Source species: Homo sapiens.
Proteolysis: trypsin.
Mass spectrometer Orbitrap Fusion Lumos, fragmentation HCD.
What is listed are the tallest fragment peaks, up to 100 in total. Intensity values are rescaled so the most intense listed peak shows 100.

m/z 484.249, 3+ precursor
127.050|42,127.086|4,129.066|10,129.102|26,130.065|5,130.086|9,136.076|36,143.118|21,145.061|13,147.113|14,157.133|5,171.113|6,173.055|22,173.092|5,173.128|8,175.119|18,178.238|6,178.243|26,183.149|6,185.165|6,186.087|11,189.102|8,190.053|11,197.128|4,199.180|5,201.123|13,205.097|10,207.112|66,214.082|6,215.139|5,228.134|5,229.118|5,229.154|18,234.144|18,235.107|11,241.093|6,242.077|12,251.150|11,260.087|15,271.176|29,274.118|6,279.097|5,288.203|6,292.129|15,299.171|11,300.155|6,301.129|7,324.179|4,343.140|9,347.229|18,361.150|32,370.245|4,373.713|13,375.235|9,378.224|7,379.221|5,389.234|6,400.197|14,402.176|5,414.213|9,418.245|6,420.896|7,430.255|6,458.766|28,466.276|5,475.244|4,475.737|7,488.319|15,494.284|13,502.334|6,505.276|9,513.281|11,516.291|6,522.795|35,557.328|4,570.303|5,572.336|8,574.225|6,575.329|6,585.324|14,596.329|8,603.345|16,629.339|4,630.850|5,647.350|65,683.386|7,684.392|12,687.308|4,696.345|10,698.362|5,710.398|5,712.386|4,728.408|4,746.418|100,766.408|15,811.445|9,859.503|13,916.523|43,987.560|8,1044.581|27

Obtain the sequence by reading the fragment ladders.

Given a precursor m/z of 484.249 and a charge of 3+, the neutral mass equals 1449.725 Da.

y series from the C-terminal end, starting value H2O + H+ (19.018):
y1 147.113: +128.095 = K
y2 234.144: +87.031 = S
y3 347.229: +113.085 = L/I
y5 647.350: +300.121 = a gap that could be H + Y, or N + W
y6 746.418: +99.068 = V
y7 859.503: +113.085 = L/I
y8 916.523: +57.020 = G
y9 987.560: +71.037 = A
y10 1044.581: +57.021 = G
From: last y ion; to: whole peptide (MH+); difference: 406.15 = an unread stretch

Here is the b series, read from the N-terminus and starting from a proton (1.007):
b2 173.055: +172.048 = a gap that could be D + G
b3 260.087: +87.032 = S

From b 260.087, y 1044.581 and the neutral mass: 147.07 = F

From these steps alone: [172.048]SFGAGLV[300.121]LSK. Leu and Ile weigh the same, so both are written L.

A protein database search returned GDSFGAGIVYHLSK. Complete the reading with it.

Gap 172.048 -> GD (172.048)
Gap 300.121 -> YH (300.122)
The whole peptide comes to 1449.725 Da, against 1449.725 measured.

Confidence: very strong
Assignments:
internal GA	129.066
y1-18	129.102
y1-17	130.086
immonium Y	136.076
internal GI-28	143.118
a2	145.061
y1	147.113
internal GI	171.113
b2	173.055
internal LS-28	173.128
internal GAG	186.087
internal LS	201.123
internal FG	205.097
internal SF-28	207.112
y2	234.144
internal SF	235.107
b3-18	242.077
internal HL	251.150
b3	260.087
internal SFG-18	274.118
internal SFG	292.129
internal GAGI	299.171
internal YH	301.129
y5^2	324.179
y3	347.229
y6^2	373.713
internal VYH	400.197
internal YHL	414.213
y7^2	430.255
y8^2	458.766
y4-18	466.276
y9^2	494.284
internal IVYH	513.281
y10^2	522.795
b7-18	574.225
y11^2	596.329
y5-18	629.339
y5	647.350
b8-18	687.308
y6-18	728.408
y6	746.418
y7	859.503
y8	916.523
y9	987.560
y10	1044.581